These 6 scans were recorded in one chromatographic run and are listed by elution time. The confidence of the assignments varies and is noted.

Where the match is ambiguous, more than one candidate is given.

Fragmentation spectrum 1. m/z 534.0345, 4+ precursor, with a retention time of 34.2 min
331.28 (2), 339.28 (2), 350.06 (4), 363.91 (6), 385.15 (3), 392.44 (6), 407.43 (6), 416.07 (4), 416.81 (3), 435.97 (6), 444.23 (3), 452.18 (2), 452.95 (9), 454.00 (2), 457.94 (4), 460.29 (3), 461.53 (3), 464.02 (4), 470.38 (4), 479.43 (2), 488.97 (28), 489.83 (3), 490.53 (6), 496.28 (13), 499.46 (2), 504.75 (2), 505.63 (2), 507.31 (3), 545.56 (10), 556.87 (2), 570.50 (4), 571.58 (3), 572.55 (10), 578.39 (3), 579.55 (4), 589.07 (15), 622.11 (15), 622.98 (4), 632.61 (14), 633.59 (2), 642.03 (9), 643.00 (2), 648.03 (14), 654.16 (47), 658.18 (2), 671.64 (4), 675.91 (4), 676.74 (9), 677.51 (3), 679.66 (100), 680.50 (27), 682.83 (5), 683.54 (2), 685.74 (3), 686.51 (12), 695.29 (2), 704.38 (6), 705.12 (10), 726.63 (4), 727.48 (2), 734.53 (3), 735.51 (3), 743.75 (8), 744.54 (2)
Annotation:
y20³⁺ or b21³⁺ 654.16
y9²⁺ 488.97
y11²⁺ 589.07
y12²⁺ 632.61
Proposed peptide: SSARPGGLGSSSLYGLGASRPR
Estimated confidence: near certain, 99%
Close rivals: none
Modifications: none
Protein's organism: Homo sapiens

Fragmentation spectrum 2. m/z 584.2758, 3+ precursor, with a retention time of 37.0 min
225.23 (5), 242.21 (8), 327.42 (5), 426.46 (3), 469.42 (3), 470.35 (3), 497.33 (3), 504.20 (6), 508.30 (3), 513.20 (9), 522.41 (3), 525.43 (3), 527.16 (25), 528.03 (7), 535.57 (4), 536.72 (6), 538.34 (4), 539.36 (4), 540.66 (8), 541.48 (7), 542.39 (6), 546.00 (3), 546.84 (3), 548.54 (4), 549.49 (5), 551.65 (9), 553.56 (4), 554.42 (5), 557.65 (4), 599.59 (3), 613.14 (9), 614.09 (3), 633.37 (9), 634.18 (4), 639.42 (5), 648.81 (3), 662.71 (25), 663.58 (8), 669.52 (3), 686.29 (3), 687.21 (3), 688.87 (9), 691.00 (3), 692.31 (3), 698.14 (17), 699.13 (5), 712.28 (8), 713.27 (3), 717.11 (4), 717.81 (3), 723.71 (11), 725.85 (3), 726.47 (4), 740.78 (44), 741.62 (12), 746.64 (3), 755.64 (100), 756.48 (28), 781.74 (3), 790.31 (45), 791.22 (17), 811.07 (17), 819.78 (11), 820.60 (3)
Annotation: no assignments
Proposed peptide: unassigned

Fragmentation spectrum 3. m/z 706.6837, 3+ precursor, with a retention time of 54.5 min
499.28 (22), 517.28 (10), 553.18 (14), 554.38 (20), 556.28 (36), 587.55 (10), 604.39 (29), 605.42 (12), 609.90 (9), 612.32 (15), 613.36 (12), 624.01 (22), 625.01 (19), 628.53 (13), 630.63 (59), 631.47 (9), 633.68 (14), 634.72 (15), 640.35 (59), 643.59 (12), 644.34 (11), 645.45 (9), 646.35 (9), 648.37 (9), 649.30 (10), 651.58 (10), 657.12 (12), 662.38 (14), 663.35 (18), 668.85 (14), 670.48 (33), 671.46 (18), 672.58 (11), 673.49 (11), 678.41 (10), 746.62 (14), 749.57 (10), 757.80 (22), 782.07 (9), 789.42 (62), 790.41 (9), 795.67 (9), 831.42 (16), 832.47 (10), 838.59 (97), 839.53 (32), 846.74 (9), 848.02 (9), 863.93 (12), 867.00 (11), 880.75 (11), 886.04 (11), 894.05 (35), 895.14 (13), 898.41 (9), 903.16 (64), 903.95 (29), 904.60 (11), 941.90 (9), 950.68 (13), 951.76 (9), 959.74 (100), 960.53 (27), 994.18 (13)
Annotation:
y17²⁺ 959.74
y15²⁺ 838.59
y16²⁺ 903.16
y17³⁺ 640.35
y6 604.39
y11²⁺ 624.01
y8 831.42
b18²⁺ 994.18
y6 M+1 605.42
y5 517.28
y8 M+1 832.47
Proposed peptide: SLLEGQEDHYN[Deamidated]NLSASKVL
Estimated confidence: toss-up, 40%
Close rivals: SLLEGQEDHYNN[Deamidated]LSASKVL - long shot, 30%; SLLEGQ[Deamidated]EDHYNNLSASKVL - long shot, 25%
Localization is not certain.
Protein's organism: Homo sapiens

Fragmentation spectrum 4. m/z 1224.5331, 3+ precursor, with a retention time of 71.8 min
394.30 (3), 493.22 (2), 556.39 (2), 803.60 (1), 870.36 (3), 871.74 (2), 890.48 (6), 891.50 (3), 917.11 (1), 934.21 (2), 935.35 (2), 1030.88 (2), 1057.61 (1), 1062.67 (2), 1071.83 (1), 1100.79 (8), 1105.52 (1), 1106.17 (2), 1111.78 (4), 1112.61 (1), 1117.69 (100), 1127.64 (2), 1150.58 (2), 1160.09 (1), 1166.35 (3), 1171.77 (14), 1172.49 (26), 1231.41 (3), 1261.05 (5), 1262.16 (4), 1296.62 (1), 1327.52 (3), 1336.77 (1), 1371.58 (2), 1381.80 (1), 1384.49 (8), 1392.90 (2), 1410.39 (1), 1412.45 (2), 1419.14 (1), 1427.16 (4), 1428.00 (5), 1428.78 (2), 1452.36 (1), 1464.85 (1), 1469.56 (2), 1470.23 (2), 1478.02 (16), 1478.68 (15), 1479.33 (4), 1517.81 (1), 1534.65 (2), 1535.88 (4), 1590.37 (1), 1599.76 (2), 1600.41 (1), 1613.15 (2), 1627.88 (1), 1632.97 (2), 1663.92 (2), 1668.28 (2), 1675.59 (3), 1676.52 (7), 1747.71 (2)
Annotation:
y34³⁺ 1117.69
y30²⁺ 1478.02
y35³⁺ 1171.77
y28²⁺ 1384.49
y23²⁺ 1100.79
y10 890.48
y29²⁺ 1428.00
y34²⁺ 1675.59
y10 M+1 891.50
y27²⁺ 1327.52
y4 394.30
y19²⁺ 870.36
y31²⁺ 1534.65
y20²⁺ 934.21
y5 493.22
Proposed peptide: SAYPGQITSNMFCAGYLEGGKDSCQ[+0.9840]GDSGGPVVCSGK
Estimated confidence: toss-up, 40%
Close rivals: SAYPGQITSN[+0.9840]MFCAGYLEGGKDSCQGDSGGPVVCSGK - long shot, 25%; SAYPGQITSNMFCAGYLEGGKDSCQGDSGGPVVCSGK selected as M+1 - long shot, 10%

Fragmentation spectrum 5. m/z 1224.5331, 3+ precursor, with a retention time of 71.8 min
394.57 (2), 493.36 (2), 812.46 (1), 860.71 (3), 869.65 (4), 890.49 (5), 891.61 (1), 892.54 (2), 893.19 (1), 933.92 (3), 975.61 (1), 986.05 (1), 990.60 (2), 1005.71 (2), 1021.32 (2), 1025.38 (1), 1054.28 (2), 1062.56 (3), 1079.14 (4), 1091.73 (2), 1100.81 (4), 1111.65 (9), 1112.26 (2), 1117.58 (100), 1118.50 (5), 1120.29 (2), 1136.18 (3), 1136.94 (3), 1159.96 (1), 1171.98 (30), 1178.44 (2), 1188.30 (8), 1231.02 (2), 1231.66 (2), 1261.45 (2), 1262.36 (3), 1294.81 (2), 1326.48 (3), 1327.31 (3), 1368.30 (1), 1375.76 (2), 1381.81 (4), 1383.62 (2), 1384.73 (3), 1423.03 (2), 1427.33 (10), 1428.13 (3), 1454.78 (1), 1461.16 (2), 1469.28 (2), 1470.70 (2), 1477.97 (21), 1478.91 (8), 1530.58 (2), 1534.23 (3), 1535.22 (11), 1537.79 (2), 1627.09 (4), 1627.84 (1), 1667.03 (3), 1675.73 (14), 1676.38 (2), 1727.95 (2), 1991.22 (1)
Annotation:
y34³⁺ 1117.58
y35³⁺ 1171.98
y30²⁺ 1477.97
y34²⁺ or b16-NH3 1675.73
y29²⁺ 1427.33
y34-H2O³⁺ 1111.65
y10 890.49
y33²⁺ 1627.09
y19²⁺ 869.65
y23²⁺ 1100.81
y27²⁺ 1326.48
y12 1062.56
y20²⁺ 933.92
y31²⁺ 1534.23
y24²⁺ 1136.18
y5 493.36
y26²⁺ 1261.45
y11 1005.71
y10 M+1 891.61
Proposed peptide: SAYPGQ[+0.9840]ITSNMFCAGYLEGGKDSCQGDSGGPVVCSGK
Estimated confidence: toss-up, 50%
Close rivals: SAYPGQITSN[+0.9840]MFCAGYLEGGKDSCQGDSGGPVVCSGK - long shot, 15%; SAYPGQITSNMFCAGYLEGGKDSCQ[+0.9840]GDSGGPVVCSGK - long shot, 15%
Localization is not certain.

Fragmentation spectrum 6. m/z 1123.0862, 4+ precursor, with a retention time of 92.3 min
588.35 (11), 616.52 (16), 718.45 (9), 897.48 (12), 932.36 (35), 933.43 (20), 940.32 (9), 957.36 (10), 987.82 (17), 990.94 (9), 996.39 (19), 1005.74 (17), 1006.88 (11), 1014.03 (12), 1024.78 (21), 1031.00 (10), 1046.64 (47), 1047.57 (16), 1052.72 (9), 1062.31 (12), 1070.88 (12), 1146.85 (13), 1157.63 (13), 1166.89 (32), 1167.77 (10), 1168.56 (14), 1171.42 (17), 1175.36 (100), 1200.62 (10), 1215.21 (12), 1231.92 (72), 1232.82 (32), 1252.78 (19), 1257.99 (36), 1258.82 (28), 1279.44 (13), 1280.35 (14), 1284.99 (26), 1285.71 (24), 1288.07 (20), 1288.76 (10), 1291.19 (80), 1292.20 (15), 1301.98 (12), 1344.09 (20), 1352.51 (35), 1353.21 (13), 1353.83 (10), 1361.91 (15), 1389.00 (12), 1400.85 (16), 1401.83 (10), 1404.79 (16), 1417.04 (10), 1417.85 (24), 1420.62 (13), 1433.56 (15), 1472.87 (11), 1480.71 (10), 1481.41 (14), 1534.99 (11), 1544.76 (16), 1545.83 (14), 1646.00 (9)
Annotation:
y20²⁺ 1175.36
y21²⁺ 1231.92
y18²⁺ 1046.64
y23²⁺ 1352.51
y16²⁺ 932.36
y22²⁺ 1288.07
y25³⁺ 987.82
y12-H2O 1404.79
b12 1400.85
y26²⁺ 1544.76
y5 616.52
b17²⁺ 1014.03
b18²⁺ 1070.88
y24²⁺ 1417.04
b10 1200.62
b12 M+1 1401.83
y25²⁺ 1480.71
Proposed peptide: LLQLKSEEMQTVQQEQLLQETQALQQSFLSEKDSLLQR selected as M+1
Estimated confidence: toss-up, 60%
Close rivals: LLQLKSEEMQTVQQEQLLQETQALQQ[Deamidated]SFLSEKDSLLQR - long shot, 5%; LLQLKSEEMQTVQQEQLLQETQALQ[Deamidated]QSFLSEKDSLLQR - long shot, 5%; LLQLKSEEMQTVQQEQLLQ[Deamidated]ETQALQQSFLSEKDSLLQR - long shot, 5%

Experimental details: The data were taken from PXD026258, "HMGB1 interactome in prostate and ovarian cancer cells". Organism of origin: Homo sapiens. The sample: material: cancer cells. The proteins had been digested by trypsin. Precursors were fragmented using CID; instrument: LTQ Orbitrap Velos. The fragment scans are low resolution (about ±0.5 m/z).